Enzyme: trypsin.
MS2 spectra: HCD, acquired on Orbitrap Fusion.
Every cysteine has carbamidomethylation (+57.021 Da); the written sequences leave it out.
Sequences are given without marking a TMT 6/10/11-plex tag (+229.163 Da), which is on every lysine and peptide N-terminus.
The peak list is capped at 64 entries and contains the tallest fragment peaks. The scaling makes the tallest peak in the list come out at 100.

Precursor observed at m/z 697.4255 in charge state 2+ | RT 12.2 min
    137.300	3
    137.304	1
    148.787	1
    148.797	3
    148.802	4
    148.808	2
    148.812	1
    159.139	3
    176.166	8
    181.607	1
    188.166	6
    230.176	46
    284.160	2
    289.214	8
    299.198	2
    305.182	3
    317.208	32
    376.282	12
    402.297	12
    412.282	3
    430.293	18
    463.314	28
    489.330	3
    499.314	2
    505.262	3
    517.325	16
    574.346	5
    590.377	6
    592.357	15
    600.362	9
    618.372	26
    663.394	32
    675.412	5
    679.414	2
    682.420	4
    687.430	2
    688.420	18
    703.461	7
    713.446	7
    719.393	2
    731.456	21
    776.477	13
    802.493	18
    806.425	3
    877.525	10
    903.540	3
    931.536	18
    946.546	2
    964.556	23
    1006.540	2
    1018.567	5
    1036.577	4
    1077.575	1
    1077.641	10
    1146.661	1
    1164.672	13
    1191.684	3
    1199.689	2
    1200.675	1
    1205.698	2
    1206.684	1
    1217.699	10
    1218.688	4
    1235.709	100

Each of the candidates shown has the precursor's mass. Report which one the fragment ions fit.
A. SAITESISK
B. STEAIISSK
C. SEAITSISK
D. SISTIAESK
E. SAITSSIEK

Choose D, SISTIAESK.

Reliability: very strong
Labelled peaks: 317.21 b1 | 663.39 y4 | 463.31 y2 | 618.37 b4 | 964.56 y7 | 731.46 b5 | 688.42 precursor-H2O++ | 430.29 b2 | 931.54 b7 | 802.49 b6 | 517.33 b3 | 592.36 y3 | 776.48 y5 | 376.28 y1 | 402.30 a2 | 877.53 y6 | 1077.64 y8 | 600.36 b4-H2O | 289.21 a1 | 703.46 a5 | 713.45 b5-H2O | 590.38 a4 | 574.35 y3-H2O | 1018.57 b8 | 412.28 b2-H2O | 903.54 a7 | 489.33 a3 | 499.31 b3-H2O | 946.55 y7-H2O